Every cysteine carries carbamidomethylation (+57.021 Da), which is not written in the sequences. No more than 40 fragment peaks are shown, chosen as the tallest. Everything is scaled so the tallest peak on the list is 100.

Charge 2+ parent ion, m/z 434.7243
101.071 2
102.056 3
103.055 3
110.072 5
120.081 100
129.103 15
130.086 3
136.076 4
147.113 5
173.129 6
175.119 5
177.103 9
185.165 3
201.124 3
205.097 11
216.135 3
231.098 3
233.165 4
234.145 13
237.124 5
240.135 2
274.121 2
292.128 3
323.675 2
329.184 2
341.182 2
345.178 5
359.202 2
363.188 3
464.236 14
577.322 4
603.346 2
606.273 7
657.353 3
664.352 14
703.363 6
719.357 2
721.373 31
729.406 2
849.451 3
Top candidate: FGSITESK, confident, 99%
Modified residues: none | Formula: C38H61N9O14 | Theoretical neutral mass: 867.4338 Da | Explained intensity: 82% | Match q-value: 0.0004 | Precursor neutral mass: 867.434 Da | Order not shown by the fragments: none
Annotated peaks: 147.113 [y1] | 234.145 [y2] | 363.188 [y3] | 464.236 [y4] | 577.322 [y5] | 664.352 [y6] | 721.373 [y7] | 205.097 [b2] | 292.128 [b3] | 129.103 [y1-H2O] | 130.086 [y1-NH3] | 216.135 [y2-H2O] | 345.178 [y3-H2O] | 323.675 [y6-H2O^2+] | 703.363 [y7-H2O] | 274.121 [b3-H2O] | 177.103 [a2] | 173.129 [internal-SI-CO] | 201.124 [internal-SI] | 231.098 [internal-TE] | 102.056 [imm(E)] | 120.081 [imm(F)]

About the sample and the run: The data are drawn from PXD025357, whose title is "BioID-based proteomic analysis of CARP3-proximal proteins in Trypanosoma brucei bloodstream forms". Sample origin: Trypanosoma brucei. The sample: material: cells; time: bloodstream form. The digestion used trypsin. Note that the instrument was Q Exactive. Processing: isotope clusters collapsed and converted to charge 1; other peaks left as measured.